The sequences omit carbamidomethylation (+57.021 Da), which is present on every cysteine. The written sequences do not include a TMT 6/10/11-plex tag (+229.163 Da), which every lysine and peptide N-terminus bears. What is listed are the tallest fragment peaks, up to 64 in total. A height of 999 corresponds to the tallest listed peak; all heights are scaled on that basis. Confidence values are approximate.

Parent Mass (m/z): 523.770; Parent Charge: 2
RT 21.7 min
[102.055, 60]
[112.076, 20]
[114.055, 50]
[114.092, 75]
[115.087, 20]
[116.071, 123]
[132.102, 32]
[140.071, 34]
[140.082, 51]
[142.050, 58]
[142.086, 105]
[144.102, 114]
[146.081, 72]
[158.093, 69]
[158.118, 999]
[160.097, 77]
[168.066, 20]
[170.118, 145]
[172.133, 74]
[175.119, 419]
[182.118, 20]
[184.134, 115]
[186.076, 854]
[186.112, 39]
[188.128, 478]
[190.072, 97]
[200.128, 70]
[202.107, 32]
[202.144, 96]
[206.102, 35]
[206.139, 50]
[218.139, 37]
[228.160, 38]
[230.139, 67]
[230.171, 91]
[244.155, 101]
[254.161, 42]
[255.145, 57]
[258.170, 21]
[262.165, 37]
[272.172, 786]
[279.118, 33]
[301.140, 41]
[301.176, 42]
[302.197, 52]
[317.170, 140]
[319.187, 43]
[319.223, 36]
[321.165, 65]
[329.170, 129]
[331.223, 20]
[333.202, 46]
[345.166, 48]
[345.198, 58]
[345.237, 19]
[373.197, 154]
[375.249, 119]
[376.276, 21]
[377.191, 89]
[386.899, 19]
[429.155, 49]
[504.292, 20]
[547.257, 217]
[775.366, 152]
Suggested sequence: DSDLDPR
Estimated confidence: fairly confident
Formula: C40[13C]4H72N11[15N]O17
Theoretical neutral mass: 1045.5243 Da
Intensity explained: 26%
Bonds covered: 4 of 6
Organism: Mus musculus
Observed mass: 1045.525 Da
Order taken from the database: S2-D3, L4-D5
Interpreted peaks: 158.093 (y1-NH3), 175.119 (y1), 230.171 (whole tag), 254.161 (y2-H2O), 255.145 (y2-NH3), 272.172 (y2), 345.198 (b1), 547.257 (b3), 775.366 (b5)

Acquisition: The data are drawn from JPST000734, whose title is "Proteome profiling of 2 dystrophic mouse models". The origin of the sample is Mus musculus. The sample: strain: C57BL/6 background; material: tibialis anterior muscle; health: mixed: healthy and Duchenne muscular dystrophy models; time: 80 weeks of age; multiplexed genotypes: wild type, mdx, mdx52 (3 mice each); fraction: IEF fraction 09. Proteins were cut into peptides with trypsin. Fragmentation by HCD; spectra measured on Q Exactive.